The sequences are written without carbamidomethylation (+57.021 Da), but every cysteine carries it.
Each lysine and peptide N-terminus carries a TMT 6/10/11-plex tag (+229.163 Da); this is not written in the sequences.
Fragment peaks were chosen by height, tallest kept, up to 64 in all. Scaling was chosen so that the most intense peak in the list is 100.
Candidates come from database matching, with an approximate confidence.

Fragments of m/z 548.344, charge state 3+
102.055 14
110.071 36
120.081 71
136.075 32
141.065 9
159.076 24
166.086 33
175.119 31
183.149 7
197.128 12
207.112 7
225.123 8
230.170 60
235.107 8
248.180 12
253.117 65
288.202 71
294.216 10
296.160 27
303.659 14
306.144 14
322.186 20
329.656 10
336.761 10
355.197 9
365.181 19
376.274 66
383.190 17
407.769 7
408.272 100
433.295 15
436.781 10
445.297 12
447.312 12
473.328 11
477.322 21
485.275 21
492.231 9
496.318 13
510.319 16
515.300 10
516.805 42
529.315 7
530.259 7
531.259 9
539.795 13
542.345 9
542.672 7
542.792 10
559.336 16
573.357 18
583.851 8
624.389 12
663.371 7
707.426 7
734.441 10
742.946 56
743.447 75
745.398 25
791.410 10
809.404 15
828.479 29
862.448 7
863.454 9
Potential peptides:
- KIN[Deamidated]GFFTK, probability 98%
Mods: deamidation on N3
Backbone bonds with an ion: 6 of 7
Protein match: Formate dehydrogenase-N subunit alpha (fdnG, A0ABX6NIA5)
Species: Oceanidesulfovibrio marinus
Observed mass: 1642.010 Da
Stretches of unproven order: I2-N3
Matched peaks: 408.272 = b3^2+, 120.081 = F immonium, 376.274 = y1, 230.170 = tag ion, 828.479 = y5, 477.322 = y2, 510.319 = b5^2+, 624.389 = y3, 436.781 = b4^2+, 294.216 = b1^2+, 583.851 = b6^2+

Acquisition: The specimen is from Oceanidesulfovibrio marinus. Conditions of this sample: run type: fraction series; strain: CS1; material: cells. The sample was digested using trypsin. Instrument: Q Exactive Plus; fragmentation: HCD.